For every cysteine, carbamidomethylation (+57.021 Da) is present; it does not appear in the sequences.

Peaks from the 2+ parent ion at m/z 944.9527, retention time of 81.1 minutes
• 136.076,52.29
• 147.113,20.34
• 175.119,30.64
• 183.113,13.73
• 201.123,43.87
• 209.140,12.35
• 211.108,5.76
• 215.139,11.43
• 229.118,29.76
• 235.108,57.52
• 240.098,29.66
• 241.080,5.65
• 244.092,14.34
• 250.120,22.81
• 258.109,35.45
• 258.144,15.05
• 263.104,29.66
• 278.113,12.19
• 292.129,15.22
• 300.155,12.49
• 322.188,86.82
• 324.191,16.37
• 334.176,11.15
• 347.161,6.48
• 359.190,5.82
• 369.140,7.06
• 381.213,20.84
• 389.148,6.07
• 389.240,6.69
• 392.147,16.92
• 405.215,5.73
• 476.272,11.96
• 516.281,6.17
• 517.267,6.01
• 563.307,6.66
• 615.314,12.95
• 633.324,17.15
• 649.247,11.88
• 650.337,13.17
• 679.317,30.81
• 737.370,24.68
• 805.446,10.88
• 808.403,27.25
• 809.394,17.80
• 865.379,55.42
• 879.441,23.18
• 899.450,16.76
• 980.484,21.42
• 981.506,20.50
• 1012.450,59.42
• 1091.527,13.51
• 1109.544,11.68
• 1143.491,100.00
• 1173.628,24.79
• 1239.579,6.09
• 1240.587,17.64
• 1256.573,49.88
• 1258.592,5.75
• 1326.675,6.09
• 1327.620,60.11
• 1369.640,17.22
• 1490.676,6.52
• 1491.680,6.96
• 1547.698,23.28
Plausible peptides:
1. EVLGYAIMFGEGGQDFR (high)
Modified residues: none | Intensity explained: 60% | Bonds covered: 11 of 16 | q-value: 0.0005 | Observed mass: 1887.891 Da | Order not shown by the fragments: E1-V2, G10-E11, G12-D15
What each peak is:
• 136.076,52.29 imm(Y)
• 147.113,20.34 unknown
• 175.119,30.64 y1
• 183.113,13.73 unknown
• 201.123,43.87 a2
• 209.140,12.35 unknown
• 211.108,5.76 b2-H2O
• 215.139,11.43 unknown
• 229.118,29.76 b2
• 235.108,57.52 internal YA
• 240.098,29.66 unknown
• 241.080,5.65 unknown
• 244.092,14.34 internal QD
• 250.120,22.81 unknown
• 258.109,35.45 unknown
• 258.144,15.05 unknown
• 263.104,29.66 internal DF
• 278.113,12.19 unknown
• 292.129,15.22 internal GYA
• 300.155,12.49 unknown
• 322.188,86.82 y2
• 324.191,16.37 b3-H2O
• 334.176,11.15 internal LGY
• 347.161,6.48 unknown
• 359.190,5.82 unknown
• 369.140,7.06 unknown
• 381.213,20.84 b4-H2O
• 389.148,6.07 unknown
• 389.240,6.69 unknown
• 392.147,16.92 unknown
• 405.215,5.73 internal LGYA
• 476.272,11.96 unknown
• 516.281,6.17 unknown
• 517.267,6.01 unknown
• 563.307,6.66 unknown
• 615.314,12.95 b6-H2O
• 633.324,17.15 b6
• 649.247,11.88 unknown
• 650.337,13.17 unknown
• 679.317,30.81 y6
• 737.370,24.68 unknown
• 805.446,10.88 unknown
• 808.403,27.25 unknown
• 809.394,17.80 unknown
• 865.379,55.42 y8
• 879.441,23.18 unknown
• 899.450,16.76 unknown
• 980.484,21.42 unknown
• 981.506,20.50 unknown
• 1012.450,59.42 y9
• 1091.527,13.51 unknown
• 1109.544,11.68 unknown
• 1143.491,100.00 y10
• 1173.628,24.79 unknown
• 1239.579,6.09 unknown
• 1240.587,17.64 unknown
• 1256.573,49.88 y11
• 1258.592,5.75 unknown
• 1326.675,6.09 unknown
• 1327.620,60.11 y12
• 1369.640,17.22 unknown
• 1490.676,6.52 y13
• 1491.680,6.96 y13 M+1
• 1547.698,23.28 y14

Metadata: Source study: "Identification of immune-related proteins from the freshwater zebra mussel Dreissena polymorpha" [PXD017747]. organism=Dreissena polymorpha. The study looks for immune proteins of the zebra mussel Dreissena polymorpha by exposing pooled hemolymph ex vivo for 4 h to the protozoan Cryptosporidium parvum or to RNA poly I:C (a virus mimic), against unexposed controls. Hemocytes and plasma were analysed separately by label-free shotgun proteomics, with five replicates per condition and compartment. enzyme=trypsin. Spectra from Q Exactive HF.